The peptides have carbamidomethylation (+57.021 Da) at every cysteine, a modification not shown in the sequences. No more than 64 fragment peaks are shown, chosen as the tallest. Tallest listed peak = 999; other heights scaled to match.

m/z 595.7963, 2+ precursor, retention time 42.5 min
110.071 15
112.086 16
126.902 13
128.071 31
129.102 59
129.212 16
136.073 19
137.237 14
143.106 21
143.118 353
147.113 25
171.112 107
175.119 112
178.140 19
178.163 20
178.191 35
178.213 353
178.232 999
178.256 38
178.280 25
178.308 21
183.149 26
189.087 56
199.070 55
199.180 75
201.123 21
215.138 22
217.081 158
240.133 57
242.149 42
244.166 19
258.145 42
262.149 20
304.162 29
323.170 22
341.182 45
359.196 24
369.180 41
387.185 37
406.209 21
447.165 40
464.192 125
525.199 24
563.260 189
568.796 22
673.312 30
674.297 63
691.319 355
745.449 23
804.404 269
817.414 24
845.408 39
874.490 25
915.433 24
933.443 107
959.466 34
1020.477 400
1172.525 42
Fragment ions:
1020.477 y8
691.319 y5
143.118 a2
804.404 y6
563.260 y4
217.081 internal-SE
464.192 y3
175.119 y1
171.112 b2
933.443 y7
674.297 y5-NH3
240.133 b3-H2O
189.087 internal-SE-CO
199.070 internal-SE-H2O
242.149 internal-IQ
258.145 b3
369.180 b4-H2O
447.165 y3-NH3
387.185 b4
673.312 y5-H2O
304.162 y2
915.433 y7-H2O
201.123 internal-IS
112.086 Imm-R-NH3
Possible sequences:
1. GISEIQVCER | 0.99
Chemical formula: C48H83N15O18S | Precursor error: +1.6 ppm | Intensity explained: 55% | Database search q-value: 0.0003 | Measured neutral mass: 1189.578 Da | Stretches of unproven order: G1-I2

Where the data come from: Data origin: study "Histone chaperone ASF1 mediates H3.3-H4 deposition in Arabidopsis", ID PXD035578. Sample origin: Arabidopsis thaliana. Conditions of this sample: strain: Col-0; method: IP-MS, 140 min gradient, Orbitrap. Peptides were produced with trypsin as the protease. Note that fragmentation was by HCD.